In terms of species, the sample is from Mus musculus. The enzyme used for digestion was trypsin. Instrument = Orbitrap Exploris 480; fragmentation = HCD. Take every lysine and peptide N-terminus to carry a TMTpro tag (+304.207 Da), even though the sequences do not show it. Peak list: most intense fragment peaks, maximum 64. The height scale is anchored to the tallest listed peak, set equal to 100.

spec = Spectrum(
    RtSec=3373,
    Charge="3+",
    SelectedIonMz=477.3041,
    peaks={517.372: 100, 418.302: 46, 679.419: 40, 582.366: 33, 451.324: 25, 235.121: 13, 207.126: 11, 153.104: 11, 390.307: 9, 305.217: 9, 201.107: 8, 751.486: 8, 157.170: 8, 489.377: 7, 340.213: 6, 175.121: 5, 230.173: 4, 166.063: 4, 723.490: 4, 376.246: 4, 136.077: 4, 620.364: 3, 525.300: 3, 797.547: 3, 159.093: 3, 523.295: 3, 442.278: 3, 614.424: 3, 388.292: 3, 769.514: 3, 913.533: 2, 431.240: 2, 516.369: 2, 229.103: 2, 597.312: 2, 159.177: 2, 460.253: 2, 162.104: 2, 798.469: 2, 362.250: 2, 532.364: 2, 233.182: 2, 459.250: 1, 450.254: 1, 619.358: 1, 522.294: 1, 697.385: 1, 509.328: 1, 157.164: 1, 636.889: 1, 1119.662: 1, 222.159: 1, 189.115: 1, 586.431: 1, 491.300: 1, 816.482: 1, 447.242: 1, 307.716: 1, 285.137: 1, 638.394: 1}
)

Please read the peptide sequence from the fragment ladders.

The neutral mass of the precursor (m/z 477.3041, 3+) is 1428.890 Da.

Start at 19.018 (water plus a proton) and follow the y series from the C-terminus:
y1 451.324: +432.306 = K(+304.21)
y2 582.366: +131.042 = M
y3 679.419: +97.053 = P
y4 816.482: +137.063 = H
y5 913.533: +97.051 = P
Subtract the last y ion from the whole peptide (MH+): 516.36 = a gap that may be L/I + V, after taking off the terminal +304.21 (this step gives no order)

Reading from the N-terminal end, the b series starts at a proton (1.007):
b1 418.302: +417.295 = L/I with the terminal +304.21
b2 517.372: +99.070 = V
b3 614.424: +97.052 = P
b4 751.486: +137.062 = H
MH+ minus water minus the last b ion: 660.40 = a gap of unknown composition

This spectrum was matched to LVPHPMK, which has a computed mass of 1428.877 Da. Note that the steps do not separate L from I.

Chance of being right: 99%
Annotation: [(517.372, "b2"), (418.302, "b1"), (679.419, "y3"), (582.366, "y2"), (451.324, "y1"), (235.121, "int(PH)"), (207.126, "int(PH-CO)"), (390.307, "a1"), (305.217, "tag ion"), (201.107, "int(PM-CO)"), (751.486, "b4"), (489.377, "a2"), (340.213, "y3++"), (723.490, "a4"), (376.246, "b4++"), (614.424, "b3"), (913.533, "y5"), (229.103, "int(PM)"), (798.469, "y4-H2O"), (586.431, "a3"), (816.482, "y4")]